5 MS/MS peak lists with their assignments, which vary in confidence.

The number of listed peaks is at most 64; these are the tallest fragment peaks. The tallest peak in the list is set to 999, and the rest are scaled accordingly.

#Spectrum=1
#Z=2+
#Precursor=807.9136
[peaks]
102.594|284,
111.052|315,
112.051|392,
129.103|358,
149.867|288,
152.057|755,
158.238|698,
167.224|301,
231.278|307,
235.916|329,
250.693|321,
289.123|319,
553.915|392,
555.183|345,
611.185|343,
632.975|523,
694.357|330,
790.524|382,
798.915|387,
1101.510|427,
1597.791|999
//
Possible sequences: unassigned

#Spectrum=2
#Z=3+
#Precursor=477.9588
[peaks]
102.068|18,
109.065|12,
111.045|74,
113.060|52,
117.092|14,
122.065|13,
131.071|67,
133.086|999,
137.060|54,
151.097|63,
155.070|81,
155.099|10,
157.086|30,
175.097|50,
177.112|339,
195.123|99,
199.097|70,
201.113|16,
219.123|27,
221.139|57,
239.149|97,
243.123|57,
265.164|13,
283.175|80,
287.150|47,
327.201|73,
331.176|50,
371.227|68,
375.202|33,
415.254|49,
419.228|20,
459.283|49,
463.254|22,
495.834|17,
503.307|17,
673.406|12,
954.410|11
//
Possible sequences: not identified

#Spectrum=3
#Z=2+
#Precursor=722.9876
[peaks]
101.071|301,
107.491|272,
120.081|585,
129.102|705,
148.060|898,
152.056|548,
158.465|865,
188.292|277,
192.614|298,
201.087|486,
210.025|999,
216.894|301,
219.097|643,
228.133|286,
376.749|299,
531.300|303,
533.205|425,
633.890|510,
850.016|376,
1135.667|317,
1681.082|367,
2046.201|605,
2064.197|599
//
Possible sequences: no confident match

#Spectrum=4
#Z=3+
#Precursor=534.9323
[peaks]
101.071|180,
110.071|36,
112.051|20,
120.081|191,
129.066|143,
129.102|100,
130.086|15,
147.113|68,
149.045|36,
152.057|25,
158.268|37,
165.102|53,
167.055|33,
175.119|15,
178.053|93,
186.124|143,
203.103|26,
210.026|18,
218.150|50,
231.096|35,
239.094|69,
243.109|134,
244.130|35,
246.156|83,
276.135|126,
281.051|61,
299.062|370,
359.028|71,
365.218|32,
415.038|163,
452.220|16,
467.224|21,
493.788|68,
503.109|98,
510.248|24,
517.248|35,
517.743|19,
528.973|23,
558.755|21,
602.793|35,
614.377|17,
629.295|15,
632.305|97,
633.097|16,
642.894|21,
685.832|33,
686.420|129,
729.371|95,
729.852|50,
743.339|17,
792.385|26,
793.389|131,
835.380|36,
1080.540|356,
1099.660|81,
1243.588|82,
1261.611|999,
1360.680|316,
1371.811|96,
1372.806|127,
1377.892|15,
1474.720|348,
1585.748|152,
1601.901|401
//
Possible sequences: no peptide assigned

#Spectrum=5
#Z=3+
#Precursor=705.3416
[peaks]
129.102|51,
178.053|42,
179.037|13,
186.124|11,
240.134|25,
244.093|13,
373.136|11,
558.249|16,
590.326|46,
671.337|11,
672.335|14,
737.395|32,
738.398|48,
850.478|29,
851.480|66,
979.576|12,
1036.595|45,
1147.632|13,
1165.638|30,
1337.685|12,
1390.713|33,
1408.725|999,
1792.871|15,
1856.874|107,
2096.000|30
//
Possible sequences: none found

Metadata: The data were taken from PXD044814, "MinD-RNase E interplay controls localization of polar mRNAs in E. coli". Source species: Escherichia coli. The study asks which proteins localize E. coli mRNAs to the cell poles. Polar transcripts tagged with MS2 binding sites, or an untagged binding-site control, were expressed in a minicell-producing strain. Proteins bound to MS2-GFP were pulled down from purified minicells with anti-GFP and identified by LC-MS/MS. The enzyme used for digestion was trypsin. Data acquired on Q Exactive Plus. Fragment m/z values are singly charged equivalents where a charge could be assigned, and as recorded otherwise.